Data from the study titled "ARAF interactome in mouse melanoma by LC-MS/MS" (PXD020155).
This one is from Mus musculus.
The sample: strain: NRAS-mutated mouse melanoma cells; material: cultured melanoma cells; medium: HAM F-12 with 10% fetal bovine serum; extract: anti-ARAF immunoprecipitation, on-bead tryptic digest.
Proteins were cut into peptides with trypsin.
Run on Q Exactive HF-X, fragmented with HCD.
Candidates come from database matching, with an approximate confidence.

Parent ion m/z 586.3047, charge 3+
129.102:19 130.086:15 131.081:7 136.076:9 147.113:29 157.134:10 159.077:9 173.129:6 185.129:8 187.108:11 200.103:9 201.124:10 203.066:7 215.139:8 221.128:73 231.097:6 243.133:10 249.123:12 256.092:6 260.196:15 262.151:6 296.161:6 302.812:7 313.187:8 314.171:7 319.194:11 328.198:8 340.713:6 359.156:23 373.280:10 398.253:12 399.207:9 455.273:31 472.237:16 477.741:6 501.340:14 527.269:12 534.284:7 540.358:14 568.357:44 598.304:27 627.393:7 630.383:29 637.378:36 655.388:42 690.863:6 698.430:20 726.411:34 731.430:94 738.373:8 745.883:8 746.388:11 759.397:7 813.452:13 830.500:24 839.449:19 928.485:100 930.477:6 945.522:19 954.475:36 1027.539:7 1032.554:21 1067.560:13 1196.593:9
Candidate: TFQALEIDLQAQHSR
Chance of being right: 99%
Monoisotopic mass: 1755.8904 Da
Precursor error: +1.1 ppm
Matched intensity: 24%
Peak identities: 221.128 a_2, 954.475 y_8, 598.304 y_5, 839.449 y_7, 1067.560 y_9, 527.269 y_4, 249.123 b_2, 746.388 y_13-NH3 2+, 399.207 y_3, 1196.593 y_10, 313.187 internal-QAL, 745.883 y_13-H2O 2+, 314.171 internal-ALE, 534.284 y_9 2+, 262.151 y_2, 690.863 y_12 2+, 296.161 internal-ALE-H2O, 477.741 y_8 2+
Likely also present: RLQGLSASDVTEQIIK (3+), giving 147.113 y_1, 260.196 y_2, 373.280 y_3, 398.253 b_3, 455.273 b_4, 501.340 y_4, 568.357 b_5, 630.383 y_5, 655.388 b_6, 731.430 y_6, 813.452 b_8, 830.500 y_7, 928.485 b_9, 945.522 y_8, 1032.554 y_9